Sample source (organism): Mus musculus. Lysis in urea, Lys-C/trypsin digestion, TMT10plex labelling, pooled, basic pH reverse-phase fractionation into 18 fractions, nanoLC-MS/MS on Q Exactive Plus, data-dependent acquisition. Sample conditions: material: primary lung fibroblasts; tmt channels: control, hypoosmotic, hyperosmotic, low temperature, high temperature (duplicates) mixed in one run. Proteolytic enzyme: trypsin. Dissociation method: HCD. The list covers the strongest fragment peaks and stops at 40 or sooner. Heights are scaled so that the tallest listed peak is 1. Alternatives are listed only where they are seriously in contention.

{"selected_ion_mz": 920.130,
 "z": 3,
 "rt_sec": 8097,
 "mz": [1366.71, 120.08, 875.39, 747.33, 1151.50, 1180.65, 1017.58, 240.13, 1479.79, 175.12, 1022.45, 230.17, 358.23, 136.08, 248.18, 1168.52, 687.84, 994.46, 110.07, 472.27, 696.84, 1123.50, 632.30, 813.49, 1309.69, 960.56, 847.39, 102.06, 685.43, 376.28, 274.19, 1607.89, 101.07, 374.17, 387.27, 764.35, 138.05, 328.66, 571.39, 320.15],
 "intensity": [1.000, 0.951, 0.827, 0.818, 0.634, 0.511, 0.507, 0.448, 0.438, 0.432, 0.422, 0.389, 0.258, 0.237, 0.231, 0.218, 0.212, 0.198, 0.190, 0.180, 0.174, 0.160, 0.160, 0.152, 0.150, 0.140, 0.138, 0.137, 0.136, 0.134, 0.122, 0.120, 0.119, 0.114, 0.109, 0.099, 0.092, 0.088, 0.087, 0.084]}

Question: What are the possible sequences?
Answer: QNC[+57.0215]DQFEK[+229.1629]LGEYGFQNALIVR 0.99

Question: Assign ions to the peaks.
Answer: 101.07 is a1 | 102.06 is imm E | 120.08 is imm F | 136.08 is imm Y | 175.12 is y1 | 230.17 is tag ion | 274.19 is y2 | 387.27 is y3 | 472.27 is y8-17^2 | 571.39 is y5 | 685.43 is y6 | 687.84 is b9-18^2 | 696.84 is b9^2 | 813.49 is y7 | 960.56 is y8 | 1017.58 is y9 | 1180.65 is y10 | 1309.69 is y11 | 1366.71 is y12 | 1479.79 is y13

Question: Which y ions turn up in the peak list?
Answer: y1, y2, y3, y5, y6, y7, y8, y9, y10, y11, y12 and y13.